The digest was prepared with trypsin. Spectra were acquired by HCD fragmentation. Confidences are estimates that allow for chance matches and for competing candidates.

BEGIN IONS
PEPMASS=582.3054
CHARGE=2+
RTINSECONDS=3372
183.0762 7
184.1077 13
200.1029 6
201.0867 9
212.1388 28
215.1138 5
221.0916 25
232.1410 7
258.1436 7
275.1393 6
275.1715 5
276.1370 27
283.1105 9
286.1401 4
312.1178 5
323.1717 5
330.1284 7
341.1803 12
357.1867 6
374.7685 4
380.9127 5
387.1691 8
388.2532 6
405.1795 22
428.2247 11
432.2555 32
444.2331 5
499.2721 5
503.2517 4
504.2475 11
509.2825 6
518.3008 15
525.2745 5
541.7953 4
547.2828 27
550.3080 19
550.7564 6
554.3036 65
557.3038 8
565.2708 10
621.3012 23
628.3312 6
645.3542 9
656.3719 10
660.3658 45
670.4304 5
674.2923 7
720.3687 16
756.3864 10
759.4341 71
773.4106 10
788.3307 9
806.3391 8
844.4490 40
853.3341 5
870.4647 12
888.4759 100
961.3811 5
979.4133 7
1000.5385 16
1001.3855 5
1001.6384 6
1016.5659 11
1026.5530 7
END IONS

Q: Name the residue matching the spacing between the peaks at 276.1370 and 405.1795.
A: Delta = 129.0425; match: glutamate (E) (residue mass 129.0426).

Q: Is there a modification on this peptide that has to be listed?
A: Yes, namely oxidation on M1.

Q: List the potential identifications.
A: {"M[+15.9949]KEVIDTVGR": "secure, 99%"}

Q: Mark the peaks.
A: 232.1410: y2+; 432.2555: y4+; 547.2828: y5+; 660.3658: y6+; 759.4341: y7+; 888.4759: y8+; 1016.5659: y9+; 276.1370: b2+; 405.1795: b3+; 504.2475: b4+; 215.1138: y2-NH3+; 870.4647: y8-H2O+; 212.1388: b2-CH4SO+; 341.1803: b3-CH4SO+; 387.1691: b3-H2O+; 550.3080: parent-CH4SO++; 258.1436: KE internal

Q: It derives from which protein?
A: Small ribosomal subunit protein uS9 (rpsI, Q8KBK5), residues 1 to 10.

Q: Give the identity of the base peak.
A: It is y8+ at m/z 888.4759: the last 8 residues (EVIDTVGR), charge 1+.

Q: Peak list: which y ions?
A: y2, y4, y5, y6, y7, y8 and y9.

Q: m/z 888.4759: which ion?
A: Identity of m/z 888.4759: y8+ - the last 8 residues (EVIDTVGR), charge 1+.